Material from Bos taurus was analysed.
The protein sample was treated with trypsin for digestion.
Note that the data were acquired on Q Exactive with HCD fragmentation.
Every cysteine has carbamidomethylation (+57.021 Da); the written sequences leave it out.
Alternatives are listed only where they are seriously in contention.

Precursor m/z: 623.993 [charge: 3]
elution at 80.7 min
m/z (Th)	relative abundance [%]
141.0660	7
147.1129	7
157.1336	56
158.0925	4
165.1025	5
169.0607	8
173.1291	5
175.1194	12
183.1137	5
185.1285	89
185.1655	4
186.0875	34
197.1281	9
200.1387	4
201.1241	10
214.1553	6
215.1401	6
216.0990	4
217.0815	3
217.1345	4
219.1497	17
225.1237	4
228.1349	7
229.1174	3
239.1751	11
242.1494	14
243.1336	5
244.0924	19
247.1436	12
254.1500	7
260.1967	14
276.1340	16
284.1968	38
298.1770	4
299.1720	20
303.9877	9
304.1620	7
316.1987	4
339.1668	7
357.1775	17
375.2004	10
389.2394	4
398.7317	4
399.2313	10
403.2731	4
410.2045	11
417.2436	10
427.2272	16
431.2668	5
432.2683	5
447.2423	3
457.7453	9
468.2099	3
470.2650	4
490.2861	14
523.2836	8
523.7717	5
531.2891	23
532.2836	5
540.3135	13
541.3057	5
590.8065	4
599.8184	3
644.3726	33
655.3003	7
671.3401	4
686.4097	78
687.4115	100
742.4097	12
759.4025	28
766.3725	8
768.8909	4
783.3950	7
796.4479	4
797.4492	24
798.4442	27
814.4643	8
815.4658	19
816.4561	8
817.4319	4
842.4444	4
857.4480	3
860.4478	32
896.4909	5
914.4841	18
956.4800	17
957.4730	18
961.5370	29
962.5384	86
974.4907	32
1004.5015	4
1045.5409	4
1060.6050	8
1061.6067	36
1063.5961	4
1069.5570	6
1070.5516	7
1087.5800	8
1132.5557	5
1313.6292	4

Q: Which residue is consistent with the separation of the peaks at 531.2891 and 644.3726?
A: Gap of 113.0835 observed, consistent with residue mass 113.0841 for leucine or isoleucine (L/I).

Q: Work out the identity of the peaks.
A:
m/z 158.0925: a2
m/z 169.0607: b2-NH3
m/z 175.1194: y1
m/z 186.0875: b2
m/z 299.1720: b3
m/z 304.1620: y2
m/z 357.1775: QID internal
m/z 399.2313: y3-H2O
m/z 410.2045: b4-NH3
m/z 417.2436: y3
m/z 427.2272: b4
m/z 470.2650: LQID internal
m/z 523.2836: b5-NH3
m/z 531.2891: y4
m/z 540.3135: b5
m/z 644.3726: y5
m/z 759.4025: y6
m/z 766.3725: b7-NH3
m/z 783.3950: b7
m/z 842.4444: y7-H2O
m/z 860.4478: y7
m/z 896.4909: b8
m/z 956.4800: y8-H2O
m/z 957.4730: y8-NH3
m/z 974.4907: y8
m/z 1069.5570: y9-H2O
m/z 1070.5516: y9-NH3
m/z 1087.5800: y9
m/z 1313.6292: y11-NH3

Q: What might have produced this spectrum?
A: ANLQIDQLNTDLNLER
Match probability: 99%
Apparently also in the isolation window: ALVFQPVTELK (2+), giving y1 147.1129, b2 185.1285, y2 260.1967, b3 284.1968, y3 389.2394, b4 431.2668, y4 490.2861, y6 686.4097, y7 814.4643, y8 961.5370, y9 1060.6050